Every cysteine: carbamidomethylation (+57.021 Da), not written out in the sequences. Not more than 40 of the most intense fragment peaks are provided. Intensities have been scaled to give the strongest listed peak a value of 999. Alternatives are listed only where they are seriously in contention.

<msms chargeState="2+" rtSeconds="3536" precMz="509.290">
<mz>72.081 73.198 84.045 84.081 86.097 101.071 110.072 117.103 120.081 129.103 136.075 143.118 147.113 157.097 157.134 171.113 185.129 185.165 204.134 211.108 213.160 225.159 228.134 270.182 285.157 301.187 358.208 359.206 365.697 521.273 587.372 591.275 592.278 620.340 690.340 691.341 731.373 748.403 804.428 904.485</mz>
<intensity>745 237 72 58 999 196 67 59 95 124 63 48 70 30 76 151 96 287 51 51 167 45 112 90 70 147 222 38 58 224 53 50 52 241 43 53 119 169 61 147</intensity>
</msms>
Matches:
1) LGVQVYGPGK (confidence 99%)
Calculated mass: 1016.5655 Da | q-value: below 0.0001 | Observed mass: 1016.565 Da | Residues the ladder does not order: none
Fragment matches:
147.113 → y1 +K
204.134 → y2 +G
301.187 → y3 +P
358.208 → y4 +G
521.273 → y5 +Y
620.340 → y6 +V
748.403 → y7 +Q
904.485 → y9 +GV
171.113 → b2 +LG
270.182 → b3 +V
129.103 → y1-H2O
731.373 → y7-NH3
143.118 → a2
157.097 → int. GV
228.134 → int. VQ
285.157 → int. GVQ
72.081 → imm(V)
84.045 → imm(Q-NH3)
84.081 → imm(K-NH3)
86.097 → imm(L/I)
101.071 → imm(Q)
136.075 → imm(Y)

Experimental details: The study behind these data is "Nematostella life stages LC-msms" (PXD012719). The sample was sourced from Nematostella vectensis. Digestion of the proteins employed trypsin. Spectra were acquired by HCD fragmentation; the instrument was Q Exactive.